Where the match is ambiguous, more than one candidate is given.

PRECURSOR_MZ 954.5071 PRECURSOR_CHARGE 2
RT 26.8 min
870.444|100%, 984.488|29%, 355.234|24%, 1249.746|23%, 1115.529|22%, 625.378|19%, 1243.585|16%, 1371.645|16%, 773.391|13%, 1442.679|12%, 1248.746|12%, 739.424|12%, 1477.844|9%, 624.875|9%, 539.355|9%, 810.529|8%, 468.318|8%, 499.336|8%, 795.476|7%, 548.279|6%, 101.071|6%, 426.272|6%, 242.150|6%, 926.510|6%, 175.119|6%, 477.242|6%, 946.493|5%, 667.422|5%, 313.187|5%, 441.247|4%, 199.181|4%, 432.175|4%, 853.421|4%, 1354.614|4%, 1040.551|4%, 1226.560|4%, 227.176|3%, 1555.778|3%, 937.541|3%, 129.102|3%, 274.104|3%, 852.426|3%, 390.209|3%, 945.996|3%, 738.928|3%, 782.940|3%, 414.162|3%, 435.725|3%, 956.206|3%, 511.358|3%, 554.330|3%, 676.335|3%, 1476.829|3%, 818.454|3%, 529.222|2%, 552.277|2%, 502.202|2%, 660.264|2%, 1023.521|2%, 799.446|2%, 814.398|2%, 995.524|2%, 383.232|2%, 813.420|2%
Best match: ASDASPMPGGNLPTLPVKR [highly likely, 90%]
Calculated monoisotopic mass: 1906.9935 Da | Share of listed intensity explained: 14% | Bond coverage: 7 of 18
Identified fragments: y1 at 175.12 | b3 at 274.10 | b5-H2O at 414.16 | b5 at 432.18 | y4 at 499.34 | b6 at 529.22 | y12++ at 624.88 | b7 at 660.26 | y14++ at 738.93 | y7 at 810.53 | p-NH3++ at 946.00 | p-NH3++ iso1 at 946.49 | y12 at 1248.75 | y14 at 1476.83

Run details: The sample was prepared from Akkermansia muciniphila ATCC BAA-835. Conditions of this sample: strain: MucT (ATCC BAA-835); material: cells; medium: basal medium; treatment: vehicle control; time: 21 h. Proteolysis was carried out with trypsin. Fragmentation by HCD; spectra measured on Orbitrap Exploris 480.